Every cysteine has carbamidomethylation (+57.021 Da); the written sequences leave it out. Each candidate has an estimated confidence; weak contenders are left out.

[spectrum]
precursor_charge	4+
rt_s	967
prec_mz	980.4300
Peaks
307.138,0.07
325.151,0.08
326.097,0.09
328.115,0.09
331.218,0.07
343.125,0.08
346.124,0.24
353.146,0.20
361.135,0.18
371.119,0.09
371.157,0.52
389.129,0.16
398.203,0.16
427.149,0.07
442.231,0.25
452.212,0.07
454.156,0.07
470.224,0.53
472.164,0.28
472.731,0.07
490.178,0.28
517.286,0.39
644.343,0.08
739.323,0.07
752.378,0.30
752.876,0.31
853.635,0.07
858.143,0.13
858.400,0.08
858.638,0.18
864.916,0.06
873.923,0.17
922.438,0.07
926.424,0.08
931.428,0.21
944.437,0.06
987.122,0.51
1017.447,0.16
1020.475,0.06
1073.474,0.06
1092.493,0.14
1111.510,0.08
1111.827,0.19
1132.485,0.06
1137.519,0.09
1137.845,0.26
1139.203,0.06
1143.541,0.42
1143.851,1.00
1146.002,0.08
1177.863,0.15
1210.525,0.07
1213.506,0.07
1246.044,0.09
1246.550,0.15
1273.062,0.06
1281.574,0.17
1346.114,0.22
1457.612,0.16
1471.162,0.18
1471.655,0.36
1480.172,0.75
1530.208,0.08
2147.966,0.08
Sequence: SGDETPGSEVPGDKAAEEQGDDQDSEKSKPAGSDGERR with an M+1 precursor - 85%; else none of these - 15%
PTMs: none | Formula: C154H245N49O71 | Calculated mass: 3916.7067 Da | Share of listed intensity explained: 63% | Backbone bonds with an ion: 15 of 37 | From protein: Heterogeneous nuclear ribonucleoprotein U-like protein 2 (HNRNPUL2, Q1KMD3) | Position in protein: 161-198 | Protein's organism: Homo sapiens | Neutral mass: 3917.691 Da (M+1 peak) | Residues whose order the peaks leave open: S1-E4, P6-V10, P11-K14, E18-Q19, G20-D21, Q23-D24, S25-E26, K27-K29, P30-D34, G35-E36
Fragment annotation: 1480.17 [y28++]; 470.22 [int(PGSEV)]; 371.16 [int(PGSE)]; 987.12 [y28+++]; 1143.54 [y33+++]; 517.29 [y4]; 1471.66 [y28-NH3++]; 752.88 [y14++ iso1]; 752.38 [y14++]; 472.16 [b5-H2O]; 490.18 [b5]; 346.12 [int(DET)]; 931.43 [y17++]; 1471.16 [y28-H2O++]; 361.14 [a4]; 1281.57 [y24++]; 873.92 [y16++]; 398.20 [int(PGDK)]; 389.13 [b4]; 1017.45 [y19++]; 1246.55 [y23++ iso1]; 1137.52 [y21-NH3++]; 328.12 [int(DET-H2O)]; 371.12 [b4-H2O]; 1246.04 [y23++]; 644.34 [y12++]; 1146.00 [y21++]; 331.22 [y2]; 472.73 [y9++]; 922.44 [y17-H2O++]; 1210.53 [y22++]; 1273.06 [y24-NH3++]; 864.92 [y16-H2O++]; 944.44 [y9]

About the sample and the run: The material is from Homo sapiens. Recorded for this sample: material: lung tissue; clinical group: lung squamous cell carcinoma tumor; method: label-free LC-MS/MS, Q Exactive, basic reversed-phase fractionation; fraction: bRPLC fraction 05. Proteins were subjected to digestion with trypsin. Ion dissociation was performed by HCD.